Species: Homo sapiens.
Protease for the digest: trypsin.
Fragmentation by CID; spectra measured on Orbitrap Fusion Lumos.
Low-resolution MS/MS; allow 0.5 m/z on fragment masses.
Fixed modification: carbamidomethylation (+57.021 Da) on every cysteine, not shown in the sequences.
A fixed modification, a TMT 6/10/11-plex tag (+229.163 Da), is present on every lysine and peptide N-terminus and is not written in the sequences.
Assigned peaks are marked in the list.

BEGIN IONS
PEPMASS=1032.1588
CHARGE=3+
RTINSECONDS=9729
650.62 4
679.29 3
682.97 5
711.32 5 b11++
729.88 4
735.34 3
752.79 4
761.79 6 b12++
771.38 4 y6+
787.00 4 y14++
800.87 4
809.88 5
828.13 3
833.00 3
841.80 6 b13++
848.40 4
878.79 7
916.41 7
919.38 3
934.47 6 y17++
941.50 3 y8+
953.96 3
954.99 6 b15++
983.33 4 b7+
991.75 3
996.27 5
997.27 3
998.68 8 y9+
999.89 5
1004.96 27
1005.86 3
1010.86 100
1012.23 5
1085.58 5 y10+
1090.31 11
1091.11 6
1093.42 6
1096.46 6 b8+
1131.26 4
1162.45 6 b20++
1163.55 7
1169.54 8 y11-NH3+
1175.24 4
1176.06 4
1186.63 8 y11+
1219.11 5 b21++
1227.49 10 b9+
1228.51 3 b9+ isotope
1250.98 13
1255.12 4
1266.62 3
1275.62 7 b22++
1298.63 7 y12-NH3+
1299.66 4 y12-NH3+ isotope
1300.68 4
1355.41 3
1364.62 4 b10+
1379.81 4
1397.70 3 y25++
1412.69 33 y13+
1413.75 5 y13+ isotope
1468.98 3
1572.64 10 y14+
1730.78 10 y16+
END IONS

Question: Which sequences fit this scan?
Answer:
  ACGNM[+15.9949]FGLMHGTCPETSGGLLICLPR (secure)